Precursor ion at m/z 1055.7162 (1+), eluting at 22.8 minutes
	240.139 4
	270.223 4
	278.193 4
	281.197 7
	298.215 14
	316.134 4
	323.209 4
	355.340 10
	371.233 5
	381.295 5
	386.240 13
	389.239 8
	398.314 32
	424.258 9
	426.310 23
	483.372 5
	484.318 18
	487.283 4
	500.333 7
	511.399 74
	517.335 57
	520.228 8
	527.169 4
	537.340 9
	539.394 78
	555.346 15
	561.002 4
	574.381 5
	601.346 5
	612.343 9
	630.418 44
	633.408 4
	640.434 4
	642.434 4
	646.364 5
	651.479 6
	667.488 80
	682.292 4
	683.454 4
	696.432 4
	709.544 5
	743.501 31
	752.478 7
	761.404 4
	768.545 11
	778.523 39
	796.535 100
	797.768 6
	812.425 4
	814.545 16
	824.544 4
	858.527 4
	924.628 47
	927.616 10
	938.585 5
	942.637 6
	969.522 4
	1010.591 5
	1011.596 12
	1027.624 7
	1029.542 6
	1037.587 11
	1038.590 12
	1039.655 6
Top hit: KLALIKEKI
Match confidence: 99%
Also possible: n/a
PTMs: none
Chemical formula: C50H94N12O12
Theoretical neutral mass: 1054.7114 Da
Precursor error: -2.4 ppm
Bonds covered: 8 of 8
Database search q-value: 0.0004
From protein: Glutathione S-transferase A1 (GSTA1, P08263)
Species: Homo sapiens
Precursor neutral mass: 1054.709 Da
Stretches of unproven order: none
Matched peaks: 796.535 b7, 667.488 b6, 539.394 b5, 511.399 a5, 517.335 y4, 924.628 b8, 630.418 y5, 778.523 b7-H2O, 398.314 a4, 743.501 y6, 426.310 b4, 484.318 LIKE internal, 814.545 y7, 298.215 LAL internal, 386.240 KEK internal, 768.545 a7, 927.616 y8, 389.239 y3, 371.233 y3-H2O

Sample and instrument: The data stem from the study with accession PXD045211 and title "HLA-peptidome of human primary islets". Sample from Homo sapiens. Sample conditions: material: pancreatic islets; clinical group: non-diabetic donor; treatment: none (untreated); extract: HLA class I-bound peptides (W6/32 immunoprecipitation). Prep note: protease digestion skipped. Recorded on timsTOF SCP.